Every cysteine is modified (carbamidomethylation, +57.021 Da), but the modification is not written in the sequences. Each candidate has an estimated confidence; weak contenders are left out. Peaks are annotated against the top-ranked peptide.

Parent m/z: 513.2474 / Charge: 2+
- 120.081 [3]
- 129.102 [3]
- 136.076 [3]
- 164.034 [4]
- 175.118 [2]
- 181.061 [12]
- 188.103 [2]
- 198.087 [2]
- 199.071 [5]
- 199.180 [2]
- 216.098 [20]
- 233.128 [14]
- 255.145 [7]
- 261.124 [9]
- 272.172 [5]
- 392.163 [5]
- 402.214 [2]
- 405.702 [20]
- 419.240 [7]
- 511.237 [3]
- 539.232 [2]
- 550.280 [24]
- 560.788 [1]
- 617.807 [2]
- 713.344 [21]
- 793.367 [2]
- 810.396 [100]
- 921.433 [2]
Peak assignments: 810.396 (y6), 550.280 (y4), 713.344 (y5), 405.702 (y6^2), 216.098 (b2), 233.128 (PY-CO internal), 261.124 (PY internal), 419.240 (y3), 255.145 (y2-NH3), 392.163 (PYM internal), 272.172 (y2), 199.071 (b2-NH3), 136.076 (imm(Y)), 120.081 (imm(F)), 921.433 (y7-NH3), 793.367 (y6-NH3), 175.118 (y1), 539.232 (PYMF internal), 402.214 (y3-NH3), 198.087 (b2-H2O), 188.103 (a2)
First choice: SQPYMFPR, 99%
Mods: none
Formula: C47H68N12O12S
Calculated mass: 1024.4800 Da
Precursor mass error: +0.2 ppm
Cleavages seen: 6 of 7
Source protein: Retinoic acid receptor gamma (RARG, P13631)
Taxon: Homo sapiens
Residues whose order the peaks leave open: S1-Q2

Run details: Biological source: Homo sapiens. Fragment ions were generated by HCD.